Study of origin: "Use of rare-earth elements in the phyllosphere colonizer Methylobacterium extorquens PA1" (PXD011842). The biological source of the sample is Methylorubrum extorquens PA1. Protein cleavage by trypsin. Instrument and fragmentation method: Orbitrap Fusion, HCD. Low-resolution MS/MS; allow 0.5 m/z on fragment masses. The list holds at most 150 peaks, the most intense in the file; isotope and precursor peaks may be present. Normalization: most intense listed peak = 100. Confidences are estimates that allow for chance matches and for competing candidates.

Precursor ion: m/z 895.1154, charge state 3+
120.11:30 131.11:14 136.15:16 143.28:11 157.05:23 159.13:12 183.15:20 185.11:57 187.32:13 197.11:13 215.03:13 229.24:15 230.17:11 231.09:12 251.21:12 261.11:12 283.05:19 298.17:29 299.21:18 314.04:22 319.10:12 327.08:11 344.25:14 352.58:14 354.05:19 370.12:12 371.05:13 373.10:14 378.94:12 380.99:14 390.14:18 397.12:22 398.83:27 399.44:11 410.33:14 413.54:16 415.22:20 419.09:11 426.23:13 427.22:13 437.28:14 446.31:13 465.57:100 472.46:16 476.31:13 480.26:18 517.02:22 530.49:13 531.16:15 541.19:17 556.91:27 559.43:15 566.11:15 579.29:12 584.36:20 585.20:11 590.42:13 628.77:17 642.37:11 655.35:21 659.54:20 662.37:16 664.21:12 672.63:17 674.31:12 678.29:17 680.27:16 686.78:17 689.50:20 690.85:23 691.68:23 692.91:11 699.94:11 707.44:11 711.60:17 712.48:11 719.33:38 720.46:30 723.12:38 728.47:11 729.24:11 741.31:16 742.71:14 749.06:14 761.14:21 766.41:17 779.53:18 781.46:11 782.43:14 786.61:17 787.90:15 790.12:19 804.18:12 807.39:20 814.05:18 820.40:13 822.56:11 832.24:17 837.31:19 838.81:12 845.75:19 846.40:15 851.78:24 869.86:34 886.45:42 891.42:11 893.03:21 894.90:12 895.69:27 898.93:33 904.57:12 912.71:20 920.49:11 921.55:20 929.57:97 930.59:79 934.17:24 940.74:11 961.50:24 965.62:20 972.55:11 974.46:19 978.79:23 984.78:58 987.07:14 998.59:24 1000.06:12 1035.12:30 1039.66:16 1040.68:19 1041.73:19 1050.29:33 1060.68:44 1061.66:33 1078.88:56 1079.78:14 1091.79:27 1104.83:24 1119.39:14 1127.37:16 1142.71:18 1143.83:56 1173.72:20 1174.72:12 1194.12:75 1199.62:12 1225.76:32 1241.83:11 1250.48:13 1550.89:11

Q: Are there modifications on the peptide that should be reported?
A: No reportable modification.

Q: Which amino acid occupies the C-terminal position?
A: R = arginine.

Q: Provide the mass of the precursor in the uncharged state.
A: In daltons, 2682.324, from (m/z − 1.00728) × 3.

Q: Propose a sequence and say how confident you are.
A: LAITEGMTAGELHDALMPLGADLMGR, near certain, 99%

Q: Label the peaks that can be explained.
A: 476.31 [y4]; 662.37 [y6]; 719.33 [y7]; 832.24 [y8]; 929.57 [y9]; 465.57 [y9++]; 1060.68 [y10]; 1173.72 [y11]; 680.27 [y13++]; 749.06 [y14++]; 869.86 [y16++]; 898.93 [y17++]; 934.17 [y18++]; 984.78 [y19++]; 1050.29 [y20++]; 1078.88 [y21++]; 185.11 [b2]; 298.17 [b3]; 1104.83 [b22++]; 157.05 [a2 or y1-H2O]; 1061.66 [y10 iso1]; 1174.72 [y11 iso1]

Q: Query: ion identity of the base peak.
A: The ion at m/z 465.57 is y9++, corresponding to the last 9 residues (PLGADLMGR), charge 2+.

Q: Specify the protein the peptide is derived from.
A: methionyl-tRNA formyltransferase (BK022_07215, A0A1S1P814), residues 153 to 178.

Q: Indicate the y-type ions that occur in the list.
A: y4, y6, y7, y8, y9, y10, y11, y13, y14, y16, y17, y18, y19, y20 and y21.

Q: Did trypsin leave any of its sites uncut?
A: The peptide contains none.